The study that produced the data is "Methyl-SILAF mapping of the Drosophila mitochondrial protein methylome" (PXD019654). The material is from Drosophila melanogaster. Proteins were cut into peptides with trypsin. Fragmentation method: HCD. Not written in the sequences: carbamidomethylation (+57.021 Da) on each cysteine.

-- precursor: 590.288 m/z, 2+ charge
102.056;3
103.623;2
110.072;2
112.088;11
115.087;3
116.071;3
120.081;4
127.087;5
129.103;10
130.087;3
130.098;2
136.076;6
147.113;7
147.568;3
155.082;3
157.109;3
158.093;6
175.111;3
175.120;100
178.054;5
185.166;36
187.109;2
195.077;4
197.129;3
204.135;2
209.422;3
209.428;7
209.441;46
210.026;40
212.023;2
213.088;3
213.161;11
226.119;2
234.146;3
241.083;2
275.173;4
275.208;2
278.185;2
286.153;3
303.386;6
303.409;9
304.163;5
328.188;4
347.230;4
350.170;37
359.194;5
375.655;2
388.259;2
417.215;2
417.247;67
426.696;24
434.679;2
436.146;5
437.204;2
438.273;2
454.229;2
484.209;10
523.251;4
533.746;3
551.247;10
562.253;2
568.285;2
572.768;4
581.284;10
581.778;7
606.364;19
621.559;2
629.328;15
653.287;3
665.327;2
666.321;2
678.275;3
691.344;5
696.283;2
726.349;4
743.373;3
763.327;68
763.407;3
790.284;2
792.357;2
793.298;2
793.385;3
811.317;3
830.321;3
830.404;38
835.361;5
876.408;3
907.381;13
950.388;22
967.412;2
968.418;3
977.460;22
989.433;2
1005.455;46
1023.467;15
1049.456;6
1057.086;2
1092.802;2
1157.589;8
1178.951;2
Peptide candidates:
#1 LVDSNPDIER plus a sodium ion in place of a proton (+21.982 Da), site not determined | 90%
Protein: ATP synthase-coupling factor 6, mitochondrial (ATPsynCF6, Q24407)
Precursor neutral mass: 1178.561 Da
Interpreted peaks: immonium E 102.056; immonium R-NH3 112.088; y1-H2O 157.109; y1-NH3 158.093; y1 175.120; a2 185.166; internal PD 213.088; b2 213.161; y2-H2O 286.153; y2 304.163; b3 350.170; y3 417.247; internal D[Cation:Na]SNP 436.146; b4 437.204; y8^2 484.209; a5 523.251; y9^2 533.746; b5 551.247; p-H2O^2 581.284; p-NH3^2 581.778; y5 629.328; y6-NH3 726.349; y6 743.373; b7 763.327; y7 830.404; b8 876.408; y8-NH3 950.388; y8 967.412; a9 977.460; b9 1005.455; y9-NH3 1049.456